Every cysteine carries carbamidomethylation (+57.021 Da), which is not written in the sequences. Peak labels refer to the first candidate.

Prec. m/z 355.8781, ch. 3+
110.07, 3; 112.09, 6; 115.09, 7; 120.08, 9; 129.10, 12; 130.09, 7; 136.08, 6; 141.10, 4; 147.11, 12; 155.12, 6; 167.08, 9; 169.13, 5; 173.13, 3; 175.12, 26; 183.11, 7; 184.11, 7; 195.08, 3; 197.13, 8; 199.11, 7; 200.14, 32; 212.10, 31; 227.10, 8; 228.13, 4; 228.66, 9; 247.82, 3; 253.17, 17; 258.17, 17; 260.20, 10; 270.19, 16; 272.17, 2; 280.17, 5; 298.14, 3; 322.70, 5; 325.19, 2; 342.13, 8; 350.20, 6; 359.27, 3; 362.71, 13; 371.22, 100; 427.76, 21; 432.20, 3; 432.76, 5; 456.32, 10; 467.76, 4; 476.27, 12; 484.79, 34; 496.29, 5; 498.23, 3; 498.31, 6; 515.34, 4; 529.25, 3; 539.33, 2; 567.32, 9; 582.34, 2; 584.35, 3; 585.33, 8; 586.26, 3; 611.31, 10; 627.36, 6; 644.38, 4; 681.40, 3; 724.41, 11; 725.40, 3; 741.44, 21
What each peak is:
175.12  y1 +R
515.34  y4 +AIR
258.17  y4²⁺
644.38  y5 +E
322.70  y5²⁺
741.44  y6 +P
371.22  y6²⁺
247.82  y6³⁺
427.76  y7²⁺ +I
484.79  y8²⁺ +N
212.10  b2 +PN
325.19  b3 +I
498.31  y4-NH3
627.36  y5-NH3
724.41  y6-NH3
362.71  y6-NH3²⁺
476.27  y8-NH3²⁺
195.08  b2-NH3
184.11  a2
350.20  p-NH3³⁺
199.11  int. PE-CO
200.14  int. NI-CO
227.10  int. PE
228.13  int. NI
270.19  int. IR
298.14  int. PEA
567.32  int. PEAIR
112.09  imm(R-NH3)
Interpretation: PNIPEAIRR [near certain, 99%]
Cleavages seen: 6 of 8; Precursor neutral mass: 1064.612 Da

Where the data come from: Sample species: Homo sapiens. Enzyme: trypsin. These are HCD spectra.